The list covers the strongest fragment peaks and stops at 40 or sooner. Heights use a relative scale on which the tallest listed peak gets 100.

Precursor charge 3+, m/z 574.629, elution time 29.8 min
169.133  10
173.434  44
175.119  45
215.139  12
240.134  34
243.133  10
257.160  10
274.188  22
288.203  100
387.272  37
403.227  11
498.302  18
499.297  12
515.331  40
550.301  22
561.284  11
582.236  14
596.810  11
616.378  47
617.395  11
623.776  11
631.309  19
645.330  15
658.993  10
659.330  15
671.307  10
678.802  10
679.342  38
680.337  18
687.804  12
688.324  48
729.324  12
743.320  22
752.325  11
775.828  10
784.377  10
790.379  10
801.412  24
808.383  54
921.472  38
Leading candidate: SSQKQEILEEFDIR
Match probability: 99%
Bond coverage: 8 of 13 | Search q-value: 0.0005 | Precursor neutral mass: 1720.865 Da | Order not shown by the fragments: S1-E6
Matched peaks:
  175.119 y1
  215.139 internal EI-CO
  243.133 internal EI
  257.160 internal QK
  288.203 y2
  403.227 y3
  550.301 y4
  671.307 b6-NH3
  679.342 y5
  688.324 b6
  784.377 b7-NH3
  790.379 y6-H2O
  801.412 b7
  808.383 y6
  921.472 y7

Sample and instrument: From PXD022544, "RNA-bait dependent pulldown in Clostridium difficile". Sampled organism(s): Clostridioides difficile 630. Experimental condition: strain: 630; material: cell lysate; extract: RNA-bait pull-down eluate (streptavidin beads). The digest was prepared with trypsin. Acquired on Orbitrap Fusion with HCD.